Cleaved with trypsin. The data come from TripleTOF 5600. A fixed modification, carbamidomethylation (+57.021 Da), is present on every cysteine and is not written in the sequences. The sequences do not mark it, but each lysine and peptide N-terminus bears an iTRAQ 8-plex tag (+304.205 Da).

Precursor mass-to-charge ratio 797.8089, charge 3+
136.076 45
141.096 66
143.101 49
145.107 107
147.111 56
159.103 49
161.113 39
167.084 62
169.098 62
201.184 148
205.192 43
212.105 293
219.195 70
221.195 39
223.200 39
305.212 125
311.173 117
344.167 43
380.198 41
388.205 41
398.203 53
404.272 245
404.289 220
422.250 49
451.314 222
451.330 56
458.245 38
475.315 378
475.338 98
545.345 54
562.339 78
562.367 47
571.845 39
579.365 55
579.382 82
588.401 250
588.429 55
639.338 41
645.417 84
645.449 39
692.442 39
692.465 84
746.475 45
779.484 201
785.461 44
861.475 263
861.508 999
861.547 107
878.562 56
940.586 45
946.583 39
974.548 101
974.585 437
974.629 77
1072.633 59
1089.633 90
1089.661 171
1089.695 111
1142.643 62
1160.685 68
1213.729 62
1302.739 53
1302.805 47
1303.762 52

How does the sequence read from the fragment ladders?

The precursor ion (m/z 797.8089, charge 3+) has a neutral mass of 2390.405 Da.

y ions in order from the C-terminus, measured from water plus a proton (19.018):
y1 451.314: +432.296 = K(+304.21)
y2 579.382: +128.068 = Q
y3 692.465: +113.083 = L/I
y4 779.484: +87.019 = S
y5 878.562: +99.078 = V
y7 1089.661: +211.099 = perhaps N + P (order unknown)
From the final y ion to the whole peptide (MH+): 1301.75 = a gap that this step does not resolve

b series, read from the N-terminus, beginning at a proton (1.007):
b1 404.289: +403.282 = V with the terminal +304.21
b2 475.315: +71.026 = A
b3 588.401: +113.086 = L/I
b4 645.417: +57.016 = G
b5 746.475: +101.058 = T
b6 861.508: +115.033 = D
b7 974.585: +113.077 = L/I
b9 1160.685: +186.100 = perhaps S + V (order unknown)
b? 1302.739: +142.054 = a gap that this step does not resolve

From these steps alone: VALGTDL<186.100><142.054><211.099>VSLQK. Mass does not tell L from I, so L stands for either.

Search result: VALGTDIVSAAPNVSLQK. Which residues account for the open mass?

186.100 Da is VS, whose residues add up to 186.100.
142.054 Da is AA, whose residues add up to 142.074.
211.099 Da is PN, whose residues add up to 211.096.
Its calculated mass is 2390.399 Da, and the precursor gives 2390.405.

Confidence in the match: 0.99
Fragment annotation: 169.098 -> int AP, 212.105 -> int PN, 305.212 -> tag ion, 311.173 -> int PNV, 398.203 -> int PNVS, 404.289 -> b1, 451.314 -> y1, 475.315 -> b2, 562.339 -> y2-NH3, 571.845 -> y8-H2O 2+, 579.382 -> y2, 588.401 -> b3, 645.417 -> b4, 692.465 -> y3, 746.475 -> b5, 779.484 -> y4, 861.508 -> b6, 861.547 -> y5-NH3, 878.562 -> y5, 946.583 -> a7, 974.585 -> b7, 1072.633 -> y7-NH3, 1089.661 -> y7, 1160.685 -> b9, 1213.729 -> b10-H2O, 1302.739 -> b11